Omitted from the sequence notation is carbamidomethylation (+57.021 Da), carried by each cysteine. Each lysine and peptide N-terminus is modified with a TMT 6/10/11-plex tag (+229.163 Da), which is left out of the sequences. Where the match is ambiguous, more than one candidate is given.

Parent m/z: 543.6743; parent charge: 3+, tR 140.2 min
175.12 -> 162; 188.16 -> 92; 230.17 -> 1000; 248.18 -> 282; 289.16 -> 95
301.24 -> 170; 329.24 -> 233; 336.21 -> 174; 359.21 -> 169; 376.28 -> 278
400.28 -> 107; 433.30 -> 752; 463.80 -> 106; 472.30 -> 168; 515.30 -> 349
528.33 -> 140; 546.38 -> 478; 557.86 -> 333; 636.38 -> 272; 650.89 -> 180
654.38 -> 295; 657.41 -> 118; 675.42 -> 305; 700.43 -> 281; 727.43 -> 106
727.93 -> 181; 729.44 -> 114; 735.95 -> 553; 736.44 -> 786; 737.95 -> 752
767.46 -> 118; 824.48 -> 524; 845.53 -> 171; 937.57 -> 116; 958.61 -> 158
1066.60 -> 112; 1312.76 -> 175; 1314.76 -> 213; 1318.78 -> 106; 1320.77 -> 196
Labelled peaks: 230.17: cleaved tag, 301.24: a1, 329.24: b1, 336.21: b4^2+, 376.28: y1, 400.28: b2, 433.30: y2, 515.30: b3, 546.38: y3, 557.86: y8^2+, 650.89: y10^2+, 654.38: b4-NH3, 657.41: y4-H2O, 675.42: y4, 767.46: b5-NH3, 824.48: b6-NH3, 845.53: y6, 937.57: b7-NH3, 958.61: y7, 1066.60: b8-NH3
Peptide matches:
* VADRLGLELGK (99%)
Theoretical neutral mass: 1628.0027 Da
Mass error: -1.0 ppm
Cleavages seen: 9 of 10
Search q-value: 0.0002
Protein match: Ribose-phosphate pyrophosphokinase 2 (PRPS2, P11908)
Position in protein: 19-29
Order not shown by the fragments: G6-L7

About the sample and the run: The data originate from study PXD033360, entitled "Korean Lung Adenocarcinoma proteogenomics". The specimen is from Homo sapiens. Conditions of this sample: material: lung tissue; clinical group: never-smoker lung adenocarcinoma without EGFR or ALK alteration; extract: tryptic peptides, high-pH reversed-phase fraction, global proteome; fraction: 9. Digestion enzyme: trypsin. Fragment spectra were generated by HCD and measured on Q Exactive.